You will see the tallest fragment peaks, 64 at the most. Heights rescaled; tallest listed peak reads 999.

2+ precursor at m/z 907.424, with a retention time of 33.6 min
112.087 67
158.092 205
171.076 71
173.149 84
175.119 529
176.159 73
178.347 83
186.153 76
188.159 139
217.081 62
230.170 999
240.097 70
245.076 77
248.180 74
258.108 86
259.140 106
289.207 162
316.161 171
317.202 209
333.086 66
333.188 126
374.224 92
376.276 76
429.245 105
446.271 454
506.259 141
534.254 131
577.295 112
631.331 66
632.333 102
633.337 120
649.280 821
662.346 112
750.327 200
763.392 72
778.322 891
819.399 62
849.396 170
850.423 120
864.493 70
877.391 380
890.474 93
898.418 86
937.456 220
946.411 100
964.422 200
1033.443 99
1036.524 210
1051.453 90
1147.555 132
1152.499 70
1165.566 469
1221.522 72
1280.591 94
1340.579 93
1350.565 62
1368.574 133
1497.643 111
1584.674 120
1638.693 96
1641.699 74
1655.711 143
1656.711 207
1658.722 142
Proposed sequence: (+229.16)-SGC(+57.02)DEVSSTSEIGTR (50%); (+229.16)-SGC(+57.02)DEVSSTSELGTR (50%)
Peak annotations for the first candidate: 112.09 = immonium R-NH3 | 158.09 = y1-NH3 | 175.12 = y1 | 217.08 = internal SE | 230.17 = whole tag | 245.08 = internal DE | 259.14 = y2-NH3 | 289.21 = a1 | 316.16 = y3-NH3 | 317.20 = b1 | 333.09 = internal GC(+57.02)D | 333.19 = y3 | 374.22 = b2 | 429.25 = y4-NH3 | 446.27 = y4 | 506.26 = a3 | 534.25 = b3 | 649.28 = b4 | 662.35 = y6 | 750.33 = a5 | 763.39 = y7 | 778.32 = b5 | 849.40 = a6 | 850.42 = y8 | 877.39 = b6 | 898.42 = precursor-H2O 2+ | 937.46 = y9 | 946.41 = b7-H2O | 964.42 = b7 | 1033.44 = b8-H2O | 1036.52 = y10 | 1051.45 = b8 | 1147.56 = y11-H2O | 1152.50 = b9 | 1165.57 = y11 | 1221.52 = b10-H2O | 1280.59 = y12 | 1340.58 = a11 | 1350.57 = b11-H2O | 1368.57 = b11 | 1497.64 = y14

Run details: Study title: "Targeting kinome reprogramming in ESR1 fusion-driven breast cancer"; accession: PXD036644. Species in the dataset: Homo sapiens and Mus musculus. Sample conditions: material: patient-derived xenograft tumor; clinical group: ER-positive breast cancer; fraction: 04. Digestion enzyme: trypsin. The peptide ions were fragmented by HCD; the mass spectrometer was LTQ Orbitrap.